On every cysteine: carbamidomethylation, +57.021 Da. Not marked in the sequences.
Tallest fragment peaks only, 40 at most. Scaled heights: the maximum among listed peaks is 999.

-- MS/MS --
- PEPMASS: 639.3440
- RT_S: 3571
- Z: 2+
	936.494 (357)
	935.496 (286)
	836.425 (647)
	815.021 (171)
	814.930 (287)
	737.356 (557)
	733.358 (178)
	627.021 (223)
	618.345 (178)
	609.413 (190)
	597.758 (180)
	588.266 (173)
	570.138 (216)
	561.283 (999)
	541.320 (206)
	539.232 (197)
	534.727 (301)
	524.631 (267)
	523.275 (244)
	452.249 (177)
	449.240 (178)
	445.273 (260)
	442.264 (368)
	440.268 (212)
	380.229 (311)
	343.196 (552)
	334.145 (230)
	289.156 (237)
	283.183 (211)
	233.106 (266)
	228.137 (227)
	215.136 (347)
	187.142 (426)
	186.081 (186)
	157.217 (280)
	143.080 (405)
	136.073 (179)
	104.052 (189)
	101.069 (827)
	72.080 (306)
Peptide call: TLQVVYDIGGGR
Confidence in the match: very likely
Theoretical neutral mass: 1276.6776 Da | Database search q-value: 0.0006 | Neutral mass: 1276.673 Da | Order taken from the database: T1-L2, Y6-G9, G10-R12
Fragment assignments: y3 (289.156), y7 (737.356), y8 (836.425), y9 (935.496), b2 (215.136), b3 (343.196), b4 (442.264), y10-H2O++ (523.275), a2 (187.142), imm V (72.080), imm Q (101.069), imm Y (136.073)

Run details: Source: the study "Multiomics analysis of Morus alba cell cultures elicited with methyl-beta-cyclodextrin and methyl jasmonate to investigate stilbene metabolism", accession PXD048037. The sample material stems from Morus alba. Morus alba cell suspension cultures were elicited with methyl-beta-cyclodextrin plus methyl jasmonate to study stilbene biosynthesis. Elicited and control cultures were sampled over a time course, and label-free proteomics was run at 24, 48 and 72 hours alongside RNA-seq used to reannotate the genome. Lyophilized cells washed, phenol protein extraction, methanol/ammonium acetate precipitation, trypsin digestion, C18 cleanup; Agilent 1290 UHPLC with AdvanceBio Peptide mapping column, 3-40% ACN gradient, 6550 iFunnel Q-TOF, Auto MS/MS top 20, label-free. The sample: material: suspension culture cells; extract: total protein, phenol extraction, tryptic digest. Digestion protease: trypsin. Instrument: 6550 iFunnel Q-TOF LC/MS; fragmentation: CID.